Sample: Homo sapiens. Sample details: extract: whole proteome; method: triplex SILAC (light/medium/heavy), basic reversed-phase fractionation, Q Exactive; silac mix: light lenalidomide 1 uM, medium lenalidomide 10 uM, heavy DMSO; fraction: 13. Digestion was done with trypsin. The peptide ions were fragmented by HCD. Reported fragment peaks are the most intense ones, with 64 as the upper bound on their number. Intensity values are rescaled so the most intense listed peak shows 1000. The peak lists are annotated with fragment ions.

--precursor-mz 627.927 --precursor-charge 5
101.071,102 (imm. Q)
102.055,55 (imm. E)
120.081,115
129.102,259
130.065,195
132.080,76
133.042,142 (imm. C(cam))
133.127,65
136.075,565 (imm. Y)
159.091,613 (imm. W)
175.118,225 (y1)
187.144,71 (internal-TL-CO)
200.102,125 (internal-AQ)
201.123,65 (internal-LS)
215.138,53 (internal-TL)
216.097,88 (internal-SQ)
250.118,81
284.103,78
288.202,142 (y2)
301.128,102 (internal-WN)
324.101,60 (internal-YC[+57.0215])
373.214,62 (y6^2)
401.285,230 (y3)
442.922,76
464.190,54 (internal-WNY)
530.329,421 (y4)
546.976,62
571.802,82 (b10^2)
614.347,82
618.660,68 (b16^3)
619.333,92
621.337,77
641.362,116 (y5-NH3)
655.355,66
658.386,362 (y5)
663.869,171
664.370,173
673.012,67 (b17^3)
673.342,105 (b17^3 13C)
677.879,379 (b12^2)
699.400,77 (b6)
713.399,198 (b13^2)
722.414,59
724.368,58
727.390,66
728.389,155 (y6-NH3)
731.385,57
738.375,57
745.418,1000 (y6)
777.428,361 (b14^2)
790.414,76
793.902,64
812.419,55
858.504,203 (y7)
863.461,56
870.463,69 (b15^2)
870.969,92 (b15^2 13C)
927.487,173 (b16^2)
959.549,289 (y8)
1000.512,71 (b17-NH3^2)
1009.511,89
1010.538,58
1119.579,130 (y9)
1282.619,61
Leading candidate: KVEKVDKDAELVAQWNYC[+57.0215]TLSQEILR
Confidence in the match: confident, 99%
Mods: carbamidomethylation on C18
Elemental formula: C138H223N37O44S
Calculated mass: 3134.6070 Da
Bonds covered: 16 of 25
Source protein: Replication termination factor 2 (RTF2, Q9BY42)
Protein positions: 20-45
Taxon: Homo sapiens